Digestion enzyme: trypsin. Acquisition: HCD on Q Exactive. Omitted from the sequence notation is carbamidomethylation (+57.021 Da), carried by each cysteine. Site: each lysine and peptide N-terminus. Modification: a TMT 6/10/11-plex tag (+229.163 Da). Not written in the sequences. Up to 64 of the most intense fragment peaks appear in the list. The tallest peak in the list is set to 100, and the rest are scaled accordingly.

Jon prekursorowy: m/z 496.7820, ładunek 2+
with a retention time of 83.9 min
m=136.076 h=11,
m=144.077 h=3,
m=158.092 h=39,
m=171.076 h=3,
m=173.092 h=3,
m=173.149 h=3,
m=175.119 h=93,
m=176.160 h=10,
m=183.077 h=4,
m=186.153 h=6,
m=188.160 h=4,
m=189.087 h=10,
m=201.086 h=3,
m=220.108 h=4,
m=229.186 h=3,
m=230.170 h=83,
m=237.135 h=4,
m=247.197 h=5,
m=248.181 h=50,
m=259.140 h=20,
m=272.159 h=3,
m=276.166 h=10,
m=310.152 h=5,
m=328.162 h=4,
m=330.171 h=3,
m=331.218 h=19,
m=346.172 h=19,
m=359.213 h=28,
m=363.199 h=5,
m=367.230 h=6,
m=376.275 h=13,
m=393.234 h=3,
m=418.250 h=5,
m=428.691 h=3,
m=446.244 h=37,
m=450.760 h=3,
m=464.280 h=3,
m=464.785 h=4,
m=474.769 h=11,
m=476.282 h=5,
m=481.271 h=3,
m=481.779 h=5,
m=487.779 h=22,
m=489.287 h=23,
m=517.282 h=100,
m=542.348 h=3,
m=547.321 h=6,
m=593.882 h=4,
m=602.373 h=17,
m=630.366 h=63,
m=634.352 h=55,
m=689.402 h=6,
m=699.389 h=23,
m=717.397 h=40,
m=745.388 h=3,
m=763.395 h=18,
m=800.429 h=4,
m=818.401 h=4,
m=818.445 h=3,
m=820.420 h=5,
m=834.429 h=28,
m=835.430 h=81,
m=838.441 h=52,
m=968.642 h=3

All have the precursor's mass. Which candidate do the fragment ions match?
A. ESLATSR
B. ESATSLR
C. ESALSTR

(C)
b and y ions with a match: 8 for A, 8 for B and 12 for C.

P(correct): 99%
Fragment ions: 158.092 y1-NH3, 171.076 internal-ST-H2O, 175.119 y1, 189.087 internal-ST, 230.170 cleaved tag, 259.140 y2-NH3, 272.159 internal-SAL, 276.166 y2, 331.218 a1, 346.172 y3-NH3, 359.213 b1, 363.199 y3, 418.250 a2, 446.244 b2, 476.282 y4, 487.779 precursor-H2O++, 489.287 a3, 517.282 b3, 547.321 y5, 602.373 a4, 630.366 b4, 634.352 y6, 689.402 a5, 699.389 b5-H2O, 717.397 b5, 800.429 b6-H2O, 818.445 b6